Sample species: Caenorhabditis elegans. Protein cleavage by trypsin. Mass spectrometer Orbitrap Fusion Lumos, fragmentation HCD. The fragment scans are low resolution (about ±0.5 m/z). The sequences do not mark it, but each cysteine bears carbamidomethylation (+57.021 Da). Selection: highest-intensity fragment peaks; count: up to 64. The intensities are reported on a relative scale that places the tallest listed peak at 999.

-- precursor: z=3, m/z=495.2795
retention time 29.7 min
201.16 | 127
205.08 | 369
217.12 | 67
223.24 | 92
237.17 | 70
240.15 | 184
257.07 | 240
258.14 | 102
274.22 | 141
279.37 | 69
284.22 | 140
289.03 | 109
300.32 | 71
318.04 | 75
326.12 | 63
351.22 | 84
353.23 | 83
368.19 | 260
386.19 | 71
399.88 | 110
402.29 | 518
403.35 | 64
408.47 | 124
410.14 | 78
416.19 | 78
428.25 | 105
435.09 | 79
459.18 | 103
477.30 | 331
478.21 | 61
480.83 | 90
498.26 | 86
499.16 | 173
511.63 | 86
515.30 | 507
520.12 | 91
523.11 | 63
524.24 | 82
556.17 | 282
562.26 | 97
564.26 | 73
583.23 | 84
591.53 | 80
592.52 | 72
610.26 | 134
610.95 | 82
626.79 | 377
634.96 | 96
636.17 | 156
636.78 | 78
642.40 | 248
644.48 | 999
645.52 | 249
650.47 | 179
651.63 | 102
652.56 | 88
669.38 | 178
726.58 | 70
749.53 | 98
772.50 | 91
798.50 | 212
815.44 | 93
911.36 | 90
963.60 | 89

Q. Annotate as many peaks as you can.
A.
  274.22 y_2
  300.32 b_3
  326.12 b_6-H2O 2+
  353.23 y_8 3+
  402.29 y_3
  403.35 y_3 isotope
  408.47 y_6 2+
  410.14 b_4-H2O
  428.25 b_4
  515.30 y_4
  644.48 y_5
  645.52 y_5 isotope
  669.38 b_6
  798.50 y_6-NH3
  815.44 y_6

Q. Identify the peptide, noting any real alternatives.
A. {"GLEQQLK[+43.0058]EIQVR": "90%"}